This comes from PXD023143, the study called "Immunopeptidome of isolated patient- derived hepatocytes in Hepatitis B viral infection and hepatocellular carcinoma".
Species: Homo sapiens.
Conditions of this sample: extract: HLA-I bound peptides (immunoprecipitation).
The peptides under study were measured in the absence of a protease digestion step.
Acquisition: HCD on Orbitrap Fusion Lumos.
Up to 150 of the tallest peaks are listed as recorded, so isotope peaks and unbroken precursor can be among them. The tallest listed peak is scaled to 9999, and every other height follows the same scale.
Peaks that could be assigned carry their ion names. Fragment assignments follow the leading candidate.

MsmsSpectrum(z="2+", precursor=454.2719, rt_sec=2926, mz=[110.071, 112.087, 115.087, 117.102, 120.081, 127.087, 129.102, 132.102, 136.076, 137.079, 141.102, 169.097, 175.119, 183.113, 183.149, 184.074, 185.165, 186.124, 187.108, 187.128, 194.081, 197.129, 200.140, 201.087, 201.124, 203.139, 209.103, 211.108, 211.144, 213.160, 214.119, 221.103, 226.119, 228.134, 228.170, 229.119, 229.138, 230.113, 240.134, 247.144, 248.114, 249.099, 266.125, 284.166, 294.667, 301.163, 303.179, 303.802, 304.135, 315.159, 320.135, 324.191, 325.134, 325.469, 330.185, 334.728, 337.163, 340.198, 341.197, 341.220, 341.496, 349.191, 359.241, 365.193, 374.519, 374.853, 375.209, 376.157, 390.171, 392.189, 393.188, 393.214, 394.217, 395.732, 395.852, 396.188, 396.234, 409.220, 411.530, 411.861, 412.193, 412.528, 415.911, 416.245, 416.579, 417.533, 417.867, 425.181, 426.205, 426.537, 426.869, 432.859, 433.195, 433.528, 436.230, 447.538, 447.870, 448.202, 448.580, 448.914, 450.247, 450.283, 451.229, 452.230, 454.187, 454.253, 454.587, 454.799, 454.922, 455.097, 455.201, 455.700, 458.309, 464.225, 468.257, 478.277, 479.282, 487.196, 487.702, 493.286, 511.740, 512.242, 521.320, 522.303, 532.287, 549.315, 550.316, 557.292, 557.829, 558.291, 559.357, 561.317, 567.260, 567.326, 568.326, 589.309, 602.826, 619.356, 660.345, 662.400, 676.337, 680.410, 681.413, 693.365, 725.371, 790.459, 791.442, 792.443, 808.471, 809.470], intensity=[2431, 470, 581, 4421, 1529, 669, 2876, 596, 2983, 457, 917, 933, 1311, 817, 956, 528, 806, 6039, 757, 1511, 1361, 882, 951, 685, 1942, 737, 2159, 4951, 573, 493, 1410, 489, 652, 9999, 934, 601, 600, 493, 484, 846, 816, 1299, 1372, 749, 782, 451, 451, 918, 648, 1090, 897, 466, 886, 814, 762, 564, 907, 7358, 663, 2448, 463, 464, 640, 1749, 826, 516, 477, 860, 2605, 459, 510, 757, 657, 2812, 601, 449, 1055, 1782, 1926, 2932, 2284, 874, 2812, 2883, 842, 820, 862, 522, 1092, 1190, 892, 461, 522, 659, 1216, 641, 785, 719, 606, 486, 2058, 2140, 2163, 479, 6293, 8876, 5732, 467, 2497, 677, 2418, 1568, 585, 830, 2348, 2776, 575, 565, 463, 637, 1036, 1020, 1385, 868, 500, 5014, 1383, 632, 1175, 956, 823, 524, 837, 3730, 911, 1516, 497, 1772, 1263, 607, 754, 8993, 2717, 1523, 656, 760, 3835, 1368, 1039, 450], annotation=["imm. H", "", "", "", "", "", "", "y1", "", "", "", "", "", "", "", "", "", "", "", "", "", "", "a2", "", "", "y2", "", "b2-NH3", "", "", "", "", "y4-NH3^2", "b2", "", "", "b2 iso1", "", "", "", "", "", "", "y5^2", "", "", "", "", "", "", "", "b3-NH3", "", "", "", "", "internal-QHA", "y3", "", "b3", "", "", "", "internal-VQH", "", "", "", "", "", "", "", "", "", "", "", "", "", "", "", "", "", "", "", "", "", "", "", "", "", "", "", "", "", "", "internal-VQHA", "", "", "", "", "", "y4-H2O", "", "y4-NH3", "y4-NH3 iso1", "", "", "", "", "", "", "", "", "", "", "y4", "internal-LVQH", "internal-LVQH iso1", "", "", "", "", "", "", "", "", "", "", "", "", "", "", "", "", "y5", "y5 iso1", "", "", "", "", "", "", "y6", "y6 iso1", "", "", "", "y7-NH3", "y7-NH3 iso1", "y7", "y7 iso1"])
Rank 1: VQLVQHAI
ID confidence: very high, 99%
Explained intensity: 31%
Bond coverage: 7 of 7
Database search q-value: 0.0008
Residues whose order the peaks leave open: none